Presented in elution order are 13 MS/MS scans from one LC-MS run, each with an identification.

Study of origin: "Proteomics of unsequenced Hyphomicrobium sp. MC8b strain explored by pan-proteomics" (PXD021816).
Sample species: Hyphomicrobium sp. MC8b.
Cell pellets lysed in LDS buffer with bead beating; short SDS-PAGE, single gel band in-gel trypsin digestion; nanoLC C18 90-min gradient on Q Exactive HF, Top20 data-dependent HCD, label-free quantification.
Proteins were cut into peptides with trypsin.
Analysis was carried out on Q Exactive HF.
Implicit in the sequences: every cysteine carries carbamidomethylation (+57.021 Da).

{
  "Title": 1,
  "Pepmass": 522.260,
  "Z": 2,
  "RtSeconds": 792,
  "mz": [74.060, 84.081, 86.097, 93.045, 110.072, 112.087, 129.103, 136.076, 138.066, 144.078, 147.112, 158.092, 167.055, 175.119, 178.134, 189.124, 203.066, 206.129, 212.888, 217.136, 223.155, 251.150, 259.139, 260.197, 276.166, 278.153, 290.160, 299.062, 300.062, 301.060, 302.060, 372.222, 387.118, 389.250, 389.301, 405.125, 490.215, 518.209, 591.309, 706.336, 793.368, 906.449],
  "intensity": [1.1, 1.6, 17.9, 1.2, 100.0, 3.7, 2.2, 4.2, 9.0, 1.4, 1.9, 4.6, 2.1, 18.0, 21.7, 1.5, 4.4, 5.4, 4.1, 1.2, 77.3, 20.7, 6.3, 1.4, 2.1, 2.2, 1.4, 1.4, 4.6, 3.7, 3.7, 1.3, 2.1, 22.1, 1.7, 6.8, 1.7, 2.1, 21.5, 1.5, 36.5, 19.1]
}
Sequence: HISDSDITR
Confidence: confident
Mods: none; Protein: Pyridoxine 5'-phosphate synthase (pdxJ, A0A1I7N1T0); Residues: 68-76; Stretches of unproven order: S5-D6
Peaks accounted for: 74.06 (imm(T)) | 86.10 (imm(L/I)) | 110.07 (imm(H)) | 112.09 (imm(R-NH3)) | 158.09 (y1-NH3+) | 175.12 (y1+) | 203.07 (int SD) | 223.16 (a2+) | 251.15 (b2+) | 259.14 (y2-NH3+) | 276.17 (y2+) | 372.22 (y3-NH3+) | 389.25 (y3+) | 405.13 (int SDSD) | 591.31 (y5+) | 706.34 (y6+) | 793.37 (y7+) | 906.45 (y8+)

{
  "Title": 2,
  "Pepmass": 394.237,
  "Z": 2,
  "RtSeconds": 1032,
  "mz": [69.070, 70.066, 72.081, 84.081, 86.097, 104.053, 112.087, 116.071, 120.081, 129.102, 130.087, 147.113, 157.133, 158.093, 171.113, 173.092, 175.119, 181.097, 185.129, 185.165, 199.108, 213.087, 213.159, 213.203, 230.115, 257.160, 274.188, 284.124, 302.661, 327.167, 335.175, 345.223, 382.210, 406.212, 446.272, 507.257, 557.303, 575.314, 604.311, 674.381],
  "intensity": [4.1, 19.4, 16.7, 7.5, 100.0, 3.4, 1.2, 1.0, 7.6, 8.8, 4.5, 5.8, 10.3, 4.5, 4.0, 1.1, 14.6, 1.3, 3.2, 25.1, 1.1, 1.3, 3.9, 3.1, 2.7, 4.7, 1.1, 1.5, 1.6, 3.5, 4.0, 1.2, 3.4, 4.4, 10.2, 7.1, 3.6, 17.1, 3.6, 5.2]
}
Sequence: IVETAVR
Confidence: confident
Mods: none; Stretches of unproven order: none
Peaks accounted for: 72.08 (imm(V)) | 86.10 (imm(L/I)) | 112.09 (imm(R-NH3)) | 158.09 (y1-NH3+) | 171.11 (int AV) | 173.09 (int TA) | 175.12 (y1+) | 185.17 (a2+) | 213.16 (b2+) | 257.16 (y2-NH3+) | 274.19 (y2+) | 345.22 (y3+) | 446.27 (y4+) | 557.30 (y5-H2O+) | 575.31 (y5+) | 674.38 (y6+)

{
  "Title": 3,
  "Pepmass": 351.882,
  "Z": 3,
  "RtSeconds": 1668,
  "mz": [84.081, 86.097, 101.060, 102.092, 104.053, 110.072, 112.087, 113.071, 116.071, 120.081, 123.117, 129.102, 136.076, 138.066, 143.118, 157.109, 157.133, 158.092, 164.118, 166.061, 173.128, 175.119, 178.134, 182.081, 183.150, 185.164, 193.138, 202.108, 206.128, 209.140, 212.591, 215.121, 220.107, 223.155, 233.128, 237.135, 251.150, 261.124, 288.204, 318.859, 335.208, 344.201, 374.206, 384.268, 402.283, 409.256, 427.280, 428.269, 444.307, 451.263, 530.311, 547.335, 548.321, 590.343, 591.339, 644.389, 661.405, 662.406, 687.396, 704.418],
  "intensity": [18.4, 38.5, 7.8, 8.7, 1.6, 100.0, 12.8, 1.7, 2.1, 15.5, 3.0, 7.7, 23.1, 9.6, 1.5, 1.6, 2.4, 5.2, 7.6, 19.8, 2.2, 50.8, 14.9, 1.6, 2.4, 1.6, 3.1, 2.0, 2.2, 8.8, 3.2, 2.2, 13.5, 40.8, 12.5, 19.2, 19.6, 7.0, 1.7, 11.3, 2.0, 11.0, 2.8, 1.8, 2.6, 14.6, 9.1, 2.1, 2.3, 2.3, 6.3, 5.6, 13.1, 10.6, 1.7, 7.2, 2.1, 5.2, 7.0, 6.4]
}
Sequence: VHLPYLRR
Confidence: fairly confident
Mods: none; Protein: Response regulator receiver domain-containing protein (SAMN04488557_1672, A0A1I7ND83); Residues: 9-16; Stretches of unproven order: P4-Y5, L6-R7
Peaks accounted for: 86.10 (imm(L/I)) | 110.07 (imm(H)) | 112.09 (imm(R-NH3)) | 136.08 (imm(Y)) | 157.11 (y1-H2O+) | 158.09 (y1-NH3+) | 175.12 (y1+) | 209.14 (a2+) | 223.16 (int HL-CO) | 233.13 (int PY-CO) | 237.14 (b2+) | 251.15 (int HL) | 261.12 (int PY) | 318.86 (y7+++) | 344.20 (y5-NH3++) | 374.21 (int LPY) | 409.26 (y6++) | 427.28 (y3-NH3+) | 444.31 (y3+) | 530.31 (int PYLR) | 590.34 (y4-NH3+) | 687.40 (y5-NH3+) | 704.42 (y5+)

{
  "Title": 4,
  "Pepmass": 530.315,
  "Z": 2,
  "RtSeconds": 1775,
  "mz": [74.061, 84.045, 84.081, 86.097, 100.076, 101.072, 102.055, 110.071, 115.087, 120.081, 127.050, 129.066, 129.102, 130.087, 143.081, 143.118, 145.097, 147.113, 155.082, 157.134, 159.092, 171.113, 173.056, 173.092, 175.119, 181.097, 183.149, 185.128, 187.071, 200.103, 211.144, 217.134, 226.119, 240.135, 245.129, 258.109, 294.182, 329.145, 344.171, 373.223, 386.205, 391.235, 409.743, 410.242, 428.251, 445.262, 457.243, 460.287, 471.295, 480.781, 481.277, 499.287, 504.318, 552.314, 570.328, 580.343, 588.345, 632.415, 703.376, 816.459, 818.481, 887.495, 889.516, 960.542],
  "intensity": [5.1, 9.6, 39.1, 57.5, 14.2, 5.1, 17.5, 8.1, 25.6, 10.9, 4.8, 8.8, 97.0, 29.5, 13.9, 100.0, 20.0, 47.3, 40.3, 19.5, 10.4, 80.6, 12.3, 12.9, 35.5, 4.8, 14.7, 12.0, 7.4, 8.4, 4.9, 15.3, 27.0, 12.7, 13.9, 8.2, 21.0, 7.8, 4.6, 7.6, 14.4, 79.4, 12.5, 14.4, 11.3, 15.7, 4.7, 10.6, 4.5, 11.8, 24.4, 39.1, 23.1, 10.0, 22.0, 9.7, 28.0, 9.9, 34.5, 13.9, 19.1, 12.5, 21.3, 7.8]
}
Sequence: VAAGEKLPFK
Confidence: confident
Mods: none; Stretches of unproven order: G4-E5
Peaks accounted for: 84.05 (imm(E-H2O)) | 84.08 (imm(K-NH3)) | 86.10 (imm(L/I)) | 101.07 (int AG-CO) | 102.06 (imm(E)) | 115.09 (int AA-CO) | 120.08 (imm(F)) | 129.07 (int AG) | 129.10 (y1-H2O+) | 130.09 (y1-NH3+) | 143.08 (int AA) | 143.12 (a2+) | 147.11 (y1+) | 171.11 (b2+) | 183.15 (int LP-CO) | 187.07 (int GE) | 200.10 (int AAG) | 211.14 (int LP) | 217.13 (int PF-CO) | 245.13 (int PF) | 258.11 (int AGE) | 294.18 (y2+) | 329.15 (int AAGE) | 373.22 (y3-H2O+) | 386.21 (int AGEK) | 391.24 (y3+) | 409.74 (y7++) | 428.25 (int GEKL) | 445.26 (y8++) | 480.78 (y9++) | 504.32 (y4+) | 632.42 (y5+) | 818.48 (y7+) | 889.52 (y8+)

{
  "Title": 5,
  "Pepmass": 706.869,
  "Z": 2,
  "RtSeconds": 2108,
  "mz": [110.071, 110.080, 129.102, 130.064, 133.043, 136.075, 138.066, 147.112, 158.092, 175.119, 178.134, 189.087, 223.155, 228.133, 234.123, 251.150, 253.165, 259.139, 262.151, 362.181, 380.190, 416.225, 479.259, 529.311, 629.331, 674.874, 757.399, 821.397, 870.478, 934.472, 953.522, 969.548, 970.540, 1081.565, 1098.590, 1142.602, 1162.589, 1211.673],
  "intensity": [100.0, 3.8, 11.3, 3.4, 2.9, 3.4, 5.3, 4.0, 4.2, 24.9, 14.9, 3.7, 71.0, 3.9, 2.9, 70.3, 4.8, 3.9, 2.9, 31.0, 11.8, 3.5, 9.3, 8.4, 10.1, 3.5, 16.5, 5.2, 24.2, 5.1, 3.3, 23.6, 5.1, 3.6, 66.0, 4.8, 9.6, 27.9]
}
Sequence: HLEVLQNVGM(+15.99)TR
Confidence: fairly confident
Mods: oxidation on M10; Protein: Carboxynorspermidine dehydrogenase (SAMN04488557_4188, A0A1I7NWY4); Residues: 286-297; Stretches of unproven order: H1-L2, Q6-T11
Peaks accounted for: 110.07 (imm(H)) | 158.09 (y1-NH3+) | 175.12 (y1+) | 223.16 (a2+) | 251.15 (b2+) | 259.14 (y2-NH3+) | 362.18 (b3-H2O+) | 380.19 (b3+) | 416.23 (y4-CH4SO+) | 479.26 (b4+) | 629.33 (y11-H2O++) | 674.87 (p-CH4SO++) | 757.40 (y7-CH4SO+) | 821.40 (y7+) | 870.48 (y8-CH4SO+) | 934.47 (y8+) | 969.55 (y9-CH4SO+) | 1098.59 (y10-CH4SO+) | 1162.59 (y10+) | 1211.67 (y11-CH4SO+)

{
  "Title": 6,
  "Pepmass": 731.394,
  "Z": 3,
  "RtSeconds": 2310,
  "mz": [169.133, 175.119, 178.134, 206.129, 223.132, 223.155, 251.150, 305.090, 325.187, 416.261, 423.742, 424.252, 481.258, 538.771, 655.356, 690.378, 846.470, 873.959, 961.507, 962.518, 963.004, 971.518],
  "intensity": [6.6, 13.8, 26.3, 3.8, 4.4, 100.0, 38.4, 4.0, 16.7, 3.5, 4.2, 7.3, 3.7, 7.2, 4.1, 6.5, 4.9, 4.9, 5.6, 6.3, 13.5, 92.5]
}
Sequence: HIPVQVLTLDDDRHHGLAR
Confidence: fairly confident
Mods: none; Protein: histidine kinase (SAMN04488557_1675, A0A1I7NDD5); Residues: 1584-1602; Stretches of unproven order: H1-I2, P3-D10, G16-A18
Peaks accounted for: 175.12 (y1+) | 223.16 (a2+) | 251.15 (b2+) | 325.19 (int PVQ) | 416.26 (y4+) | 423.74 (y7++) | 424.25 (int PVQV) | 481.26 (y8++) | 538.77 (y9++) | 690.38 (y6+) | 961.51 (y8+) | 962.52 (y17-H2O++) | 963.00 (y17-NH3++) | 971.52 (y17++)

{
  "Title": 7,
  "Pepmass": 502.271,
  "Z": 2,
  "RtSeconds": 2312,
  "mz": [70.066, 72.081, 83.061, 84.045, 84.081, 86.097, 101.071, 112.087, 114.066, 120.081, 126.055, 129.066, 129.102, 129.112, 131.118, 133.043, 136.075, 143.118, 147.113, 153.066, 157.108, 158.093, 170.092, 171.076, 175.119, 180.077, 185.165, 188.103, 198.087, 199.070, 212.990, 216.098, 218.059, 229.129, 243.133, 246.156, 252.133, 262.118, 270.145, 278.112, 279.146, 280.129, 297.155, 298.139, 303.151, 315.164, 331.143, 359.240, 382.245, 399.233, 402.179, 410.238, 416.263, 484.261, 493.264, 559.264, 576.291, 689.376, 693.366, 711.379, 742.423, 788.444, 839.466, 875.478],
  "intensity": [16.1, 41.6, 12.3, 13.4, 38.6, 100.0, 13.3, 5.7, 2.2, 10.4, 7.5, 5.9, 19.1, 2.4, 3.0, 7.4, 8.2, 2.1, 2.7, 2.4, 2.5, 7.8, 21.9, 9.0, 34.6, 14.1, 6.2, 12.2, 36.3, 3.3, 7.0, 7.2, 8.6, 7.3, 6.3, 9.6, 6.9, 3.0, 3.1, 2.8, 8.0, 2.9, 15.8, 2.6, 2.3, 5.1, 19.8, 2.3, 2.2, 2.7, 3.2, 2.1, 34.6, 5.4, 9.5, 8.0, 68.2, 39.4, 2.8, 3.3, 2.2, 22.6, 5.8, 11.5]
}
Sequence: QSVICGLAR
Confidence: confident
Mods: only the fixed ones; Protein: 2-isopropylmalate synthase (leuA, A0A1I7N3Z1); Residues: 78-86; Stretches of unproven order: none
Peaks accounted for: 72.08 (imm(V)) | 84.05 (imm(Q-NH3)) | 86.10 (imm(L/I)) | 101.07 (a1+) | 112.09 (imm(R-NH3)) | 129.11 (imm(R)) | 133.04 (imm(C(cam))) | 157.11 (y1-H2O+) | 158.09 (y1-NH3+) | 175.12 (y1+) | 188.10 (a2+) | 198.09 (b2-H2O+) | 199.07 (b2-NH3+) | 216.10 (b2+) | 218.06 (int CG) | 229.13 (y2-NH3+) | 246.16 (y2+) | 297.16 (b3-H2O+) | 298.14 (b3-NH3+) | 315.16 (b3+) | 331.14 (int ICG) | 359.24 (y3+) | 399.23 (y4-NH3+) | 402.18 (int CGLA) | 410.24 (b4-H2O+) | 416.26 (y4+) | 493.26 (p-H2O++) | 559.26 (y5-NH3+) | 576.29 (y5+) | 689.38 (y6+) | 788.44 (y7+) | 875.48 (y8+)

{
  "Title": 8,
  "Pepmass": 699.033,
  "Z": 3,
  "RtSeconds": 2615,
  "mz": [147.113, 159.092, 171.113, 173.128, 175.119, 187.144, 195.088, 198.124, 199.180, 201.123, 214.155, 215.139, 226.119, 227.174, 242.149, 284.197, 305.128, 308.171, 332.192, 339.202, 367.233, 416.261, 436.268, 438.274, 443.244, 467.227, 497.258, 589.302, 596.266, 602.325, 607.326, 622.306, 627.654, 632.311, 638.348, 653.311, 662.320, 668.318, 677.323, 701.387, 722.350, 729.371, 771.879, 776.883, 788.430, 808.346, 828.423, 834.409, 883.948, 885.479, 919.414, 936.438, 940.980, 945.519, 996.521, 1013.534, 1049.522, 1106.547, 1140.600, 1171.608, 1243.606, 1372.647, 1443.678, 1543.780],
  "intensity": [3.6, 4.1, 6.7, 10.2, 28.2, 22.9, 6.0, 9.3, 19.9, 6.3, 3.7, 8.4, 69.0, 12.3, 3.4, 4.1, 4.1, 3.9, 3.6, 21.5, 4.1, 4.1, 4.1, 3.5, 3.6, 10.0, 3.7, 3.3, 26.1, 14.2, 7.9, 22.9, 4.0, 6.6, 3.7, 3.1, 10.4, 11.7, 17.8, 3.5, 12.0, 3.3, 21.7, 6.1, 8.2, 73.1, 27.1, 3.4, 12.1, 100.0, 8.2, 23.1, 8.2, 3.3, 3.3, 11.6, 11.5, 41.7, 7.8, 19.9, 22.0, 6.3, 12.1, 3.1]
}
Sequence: ITPQIVAEHGLKPDEYER
Confidence: confident
Mods: none; Protein: Phosphoribosylformylglycinamidine synthase subunit PurL (purL, A0A1I7N3H2); Residues: 9-26; Stretches of unproven order: I1-T2, P3-Q4, P13-D14, Y16-E17
Peaks accounted for: 171.11 (int VA) | 175.12 (y1+) | 187.14 (a2+) | 195.09 (int HG) | 198.12 (int PQ-CO) | 214.16 (int QI-CO) | 215.14 (b2+) | 226.12 (int PQ) | 242.15 (int QI) | 284.20 (a3+) | 308.17 (int HGL) | 339.20 (int PQI) | 436.27 (int HGLK) | 438.27 (int PQIV) | 467.23 (y3+) | 596.27 (y4+) | 622.31 (y10++) | 627.65 (y16+++) | 638.35 (int PQIVAE) | 722.35 (y12++) | 771.88 (y13++) | 808.35 (y6+) | 828.42 (y14++) | 919.41 (y7-NH3+) | 936.44 (y7+) | 940.98 (y16++) | 1049.52 (y8+) | 1106.55 (y9+) | 1243.61 (y10+) | 1372.65 (y11+) | 1443.68 (y12+)

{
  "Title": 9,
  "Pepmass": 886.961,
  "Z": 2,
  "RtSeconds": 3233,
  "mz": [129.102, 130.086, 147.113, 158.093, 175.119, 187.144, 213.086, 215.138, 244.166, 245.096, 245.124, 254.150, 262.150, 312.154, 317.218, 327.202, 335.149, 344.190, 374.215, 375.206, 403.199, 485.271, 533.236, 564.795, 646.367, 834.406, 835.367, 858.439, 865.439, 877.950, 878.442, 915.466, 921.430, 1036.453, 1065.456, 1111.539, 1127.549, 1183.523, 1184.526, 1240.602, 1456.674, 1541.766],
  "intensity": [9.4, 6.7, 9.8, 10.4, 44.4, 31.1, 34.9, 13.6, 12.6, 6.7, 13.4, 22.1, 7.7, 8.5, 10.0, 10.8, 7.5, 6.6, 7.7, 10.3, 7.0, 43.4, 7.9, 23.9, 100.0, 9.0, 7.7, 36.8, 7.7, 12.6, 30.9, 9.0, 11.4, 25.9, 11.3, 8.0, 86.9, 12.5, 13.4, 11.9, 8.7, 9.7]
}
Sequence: ITGMIENRPDWVVSR
Confidence: confident
Mods: none; Protein: Isoleucine--tRNA ligase (ileS, N0BEV1); Residues: 573-587; Stretches of unproven order: I1-T2, G3-M4, I5-E6, N7-R8, P9-D10, W11-V13
Peaks accounted for: 158.09 (y1-NH3+) | 175.12 (y1+) | 187.14 (a2+) | 213.09 (int PD) | 215.14 (b2+) | 244.17 (a3+) | 245.12 (y2-NH3+) | 254.15 (b3-H2O+) | 262.15 (y2+) | 344.19 (y3-NH3+) | 375.21 (a4+) | 403.20 (b4+) | 564.80 (y9++) | 646.37 (y5+) | 858.44 (y7+) | 877.95 (p-H2O++) | 878.44 (p-NH3++) | 915.47 (b8+) | 1127.55 (b10+) | 1240.60 (y10-NH3+) | 1541.77 (y13-NH3+)

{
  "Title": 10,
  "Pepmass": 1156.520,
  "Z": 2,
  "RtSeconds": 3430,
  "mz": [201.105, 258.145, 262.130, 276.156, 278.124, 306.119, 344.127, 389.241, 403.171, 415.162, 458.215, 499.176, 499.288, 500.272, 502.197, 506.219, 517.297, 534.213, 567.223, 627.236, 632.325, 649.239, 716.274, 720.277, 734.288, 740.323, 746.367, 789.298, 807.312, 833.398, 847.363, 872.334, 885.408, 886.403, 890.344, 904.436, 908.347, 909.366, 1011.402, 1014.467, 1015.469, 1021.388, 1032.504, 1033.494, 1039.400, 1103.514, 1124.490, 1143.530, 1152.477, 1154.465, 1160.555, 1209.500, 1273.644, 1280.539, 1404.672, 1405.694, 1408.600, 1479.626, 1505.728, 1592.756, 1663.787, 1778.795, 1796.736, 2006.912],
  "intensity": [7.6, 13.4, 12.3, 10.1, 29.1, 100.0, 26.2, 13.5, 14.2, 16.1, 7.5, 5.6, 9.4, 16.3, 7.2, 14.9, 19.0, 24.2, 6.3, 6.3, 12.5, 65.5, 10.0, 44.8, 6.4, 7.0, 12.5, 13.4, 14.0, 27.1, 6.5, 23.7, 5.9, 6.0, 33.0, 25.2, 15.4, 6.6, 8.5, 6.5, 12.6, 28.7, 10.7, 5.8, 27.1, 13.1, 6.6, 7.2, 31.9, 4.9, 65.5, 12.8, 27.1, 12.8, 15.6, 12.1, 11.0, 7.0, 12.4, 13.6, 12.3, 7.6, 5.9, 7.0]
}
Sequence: (-17.03)-QGHPMDASTMIGAQASNDQLEK
Confidence: confident
Mods: cyclisation to pyroglutamate on the N-terminus; Protein: Aldehyde dehydrogenase (SAMN04488557_0394, A0A1I7MV16); Residues: 330-351; Stretches of unproven order: Q1-H3, E21-K22
Peaks accounted for: 258.15 (y2-H2O+) | 276.16 (y2+) | 278.12 (a3+) | 306.12 (b3+) | 344.13 (int PMD) | 389.24 (y3+) | 403.17 (b4+) | 415.16 (int PMDA) | 499.29 (y4-H2O+) | 500.27 (y4-NH3+) | 502.20 (int PMDAS) | 506.22 (a5+) | 517.30 (y4+) | 534.21 (b5+) | 632.33 (y5+) | 649.24 (b6+) | 720.28 (b7+) | 740.32 (b15++) | 746.37 (y6+) | 789.30 (b8-H2O+) | 807.31 (b8+) | 833.40 (y7+) | 890.34 (b9-H2O+) | 904.44 (y8+) | 908.35 (b9+) | 1011.40 (a10+) | 1015.47 (y9-NH3+) | 1021.39 (b10-H2O+) | 1032.50 (y9+) | 1039.40 (b10+) | 1124.49 (a11+) | 1143.53 (y11-NH3+) | 1152.48 (b11+) | 1160.56 (y11+) | 1209.50 (b12+) | 1273.64 (y12+) | 1280.54 (b13+) | 1404.67 (y13+) | 1408.60 (b14+) | 1479.63 (b15+) | 1505.73 (y14+) | 1592.76 (y15+) | 1663.79 (y16+) | 2006.91 (y19+)

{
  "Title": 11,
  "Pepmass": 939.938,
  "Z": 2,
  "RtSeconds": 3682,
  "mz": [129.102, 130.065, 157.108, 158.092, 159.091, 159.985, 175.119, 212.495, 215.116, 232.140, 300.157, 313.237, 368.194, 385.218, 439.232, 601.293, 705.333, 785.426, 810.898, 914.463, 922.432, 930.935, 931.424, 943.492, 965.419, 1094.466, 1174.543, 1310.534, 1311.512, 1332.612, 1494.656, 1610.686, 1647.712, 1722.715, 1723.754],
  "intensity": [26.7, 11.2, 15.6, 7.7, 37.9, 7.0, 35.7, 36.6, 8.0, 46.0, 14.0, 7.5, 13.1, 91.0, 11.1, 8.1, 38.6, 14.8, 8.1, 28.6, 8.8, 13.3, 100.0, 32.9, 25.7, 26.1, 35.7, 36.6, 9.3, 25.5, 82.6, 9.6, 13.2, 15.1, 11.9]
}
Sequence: RLDSIAEEMETGWEGR
Confidence: fairly confident
Mods: none; Protein: DNA gyrase subunit B (gyrB, A0A1I7MTM0); Residues: 654-669; Stretches of unproven order: R1-D3, S4-E7, M9-E10, T11-G12, W13-E14
Peaks accounted for: 157.11 (y1-H2O+) | 158.09 (y1-NH3+) | 159.09 (imm(W)) | 175.12 (y1+) | 215.12 (y2-NH3+) | 232.14 (y2+) | 368.19 (b3-NH3+) | 385.22 (b3+) | 705.33 (y6+) | 785.43 (b7+) | 914.46 (b8+) | 930.94 (p-H2O++) | 931.42 (p-NH3++) | 965.42 (y8+) | 1094.47 (y9+) | 1174.54 (b10+) | 1332.61 (b12+) | 1494.66 (y13+) | 1647.71 (b14+)

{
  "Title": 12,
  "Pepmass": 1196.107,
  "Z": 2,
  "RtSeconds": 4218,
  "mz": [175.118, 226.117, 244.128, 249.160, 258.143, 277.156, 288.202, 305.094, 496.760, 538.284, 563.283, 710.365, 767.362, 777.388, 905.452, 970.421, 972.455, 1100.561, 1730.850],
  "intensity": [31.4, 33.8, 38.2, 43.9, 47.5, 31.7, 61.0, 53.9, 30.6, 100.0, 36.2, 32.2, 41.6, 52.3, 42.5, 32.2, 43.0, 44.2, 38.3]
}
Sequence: DKVGYVDQATTLKDFTAYVEK
Confidence: fairly confident
Mods: none; Stretches of unproven order: D1-K2, V3-Y5, V6-D7, A9-L12, D14-F15, T16-A17, Y18-K21
Peaks accounted for: 226.12 (b2-H2O+) | 244.13 (b2+) | 258.14 (y2-H2O+) | 538.28 (y4+) | 563.28 (b5+) | 710.37 (y6+) | 777.39 (b7+) | 905.45 (b8+) | 972.46 (y8+) | 1100.56 (y9+)

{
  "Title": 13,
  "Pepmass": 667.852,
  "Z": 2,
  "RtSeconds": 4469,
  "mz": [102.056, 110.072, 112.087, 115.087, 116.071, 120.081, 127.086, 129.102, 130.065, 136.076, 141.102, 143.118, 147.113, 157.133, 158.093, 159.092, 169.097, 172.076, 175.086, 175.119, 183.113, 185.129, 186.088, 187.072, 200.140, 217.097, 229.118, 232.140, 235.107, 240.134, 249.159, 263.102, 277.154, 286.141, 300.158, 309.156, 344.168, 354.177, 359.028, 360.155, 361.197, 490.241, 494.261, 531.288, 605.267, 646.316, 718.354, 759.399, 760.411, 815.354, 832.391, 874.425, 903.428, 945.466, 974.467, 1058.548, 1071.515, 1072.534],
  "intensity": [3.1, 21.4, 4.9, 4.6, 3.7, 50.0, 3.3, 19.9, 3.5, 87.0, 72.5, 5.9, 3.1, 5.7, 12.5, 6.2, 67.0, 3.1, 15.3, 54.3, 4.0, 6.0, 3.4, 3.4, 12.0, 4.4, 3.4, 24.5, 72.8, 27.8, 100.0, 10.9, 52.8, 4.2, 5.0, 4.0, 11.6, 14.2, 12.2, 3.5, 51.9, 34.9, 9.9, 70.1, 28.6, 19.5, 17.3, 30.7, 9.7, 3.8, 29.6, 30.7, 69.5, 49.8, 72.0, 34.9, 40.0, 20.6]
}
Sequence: LYLADLDGIEGR
Confidence: confident
Mods: none; Protein: Phosphoribosylformimino-5-aminoimidazole carboxamide ribotide isomerase (SAMN04488557_3881, A0A1I7NW05); Residues: 54-65; Stretches of unproven order: L1-Y2, G8-E10
Peaks accounted for: 102.06 (imm(E)) | 112.09 (imm(R-NH3)) | 136.08 (imm(Y)) | 158.09 (y1-NH3+) | 175.12 (y1+) | 232.14 (y2+) | 249.16 (a2+) | 277.15 (b2+) | 286.14 (int LDG) | 531.29 (y5+) | 646.32 (y6+) | 759.40 (y7+) | 874.43 (y8+) | 945.47 (y9+) | 1058.55 (y10+)